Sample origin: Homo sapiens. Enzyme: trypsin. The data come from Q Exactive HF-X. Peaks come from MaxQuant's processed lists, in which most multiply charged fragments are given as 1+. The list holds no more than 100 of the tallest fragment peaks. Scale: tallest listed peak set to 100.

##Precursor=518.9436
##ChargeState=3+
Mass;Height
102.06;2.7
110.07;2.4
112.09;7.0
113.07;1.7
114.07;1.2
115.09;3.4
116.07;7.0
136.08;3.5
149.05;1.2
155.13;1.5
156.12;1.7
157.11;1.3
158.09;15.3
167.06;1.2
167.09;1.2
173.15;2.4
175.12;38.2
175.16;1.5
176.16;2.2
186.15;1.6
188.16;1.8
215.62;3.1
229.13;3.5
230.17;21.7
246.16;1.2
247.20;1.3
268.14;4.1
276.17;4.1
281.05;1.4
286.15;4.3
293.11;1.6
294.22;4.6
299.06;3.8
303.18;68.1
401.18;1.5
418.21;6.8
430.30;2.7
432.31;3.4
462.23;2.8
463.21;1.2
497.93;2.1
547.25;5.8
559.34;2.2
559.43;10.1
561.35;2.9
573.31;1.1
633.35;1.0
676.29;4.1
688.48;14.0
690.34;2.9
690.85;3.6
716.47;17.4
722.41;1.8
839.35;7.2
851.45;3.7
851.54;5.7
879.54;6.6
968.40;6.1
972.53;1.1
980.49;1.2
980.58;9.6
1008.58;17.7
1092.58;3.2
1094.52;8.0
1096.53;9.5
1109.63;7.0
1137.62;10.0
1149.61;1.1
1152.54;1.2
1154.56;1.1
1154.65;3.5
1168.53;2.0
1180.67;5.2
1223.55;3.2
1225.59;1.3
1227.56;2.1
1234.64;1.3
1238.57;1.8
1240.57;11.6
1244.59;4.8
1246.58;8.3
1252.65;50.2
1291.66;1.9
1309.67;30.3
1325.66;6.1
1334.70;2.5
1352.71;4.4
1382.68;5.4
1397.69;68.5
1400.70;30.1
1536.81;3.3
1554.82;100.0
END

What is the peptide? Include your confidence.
{"[+229.1629]-K[+229.1629]EYEEDGAR": "near certain"}

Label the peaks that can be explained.
1554.82 = precursor | 303.18 = y3 | 1252.65 = b6 | 175.12 = y1 | 1309.67 = b7 | 230.17 = tag ion | 1008.58 = b4 | 716.47 = b2 | 158.09 = y1-NH3 | 688.48 = a2 | 559.43 = a1 | 1137.62 = b5 | 980.58 = a4 | 839.35 = y7 | 1109.63 = a5 | 112.09 = imm. R-NH3 | 418.21 = y4 | 879.54 = b3 | 968.40 = y8 | 547.25 = y5 | 851.54 = a3 | 294.22 = b1 2+ | 286.15 = y3-NH3 | 676.29 = y6 | 136.08 = imm. Y | 229.13 = y2-NH3 | 102.06 = imm. E | 1291.66 = b7-H2O | 293.11 = internal EY | 401.18 = y4-NH3 | 1234.64 = b6-H2O | 157.11 = y1-H2O | 246.16 = y2

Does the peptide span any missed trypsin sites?
Number missed: 1, directly after K1.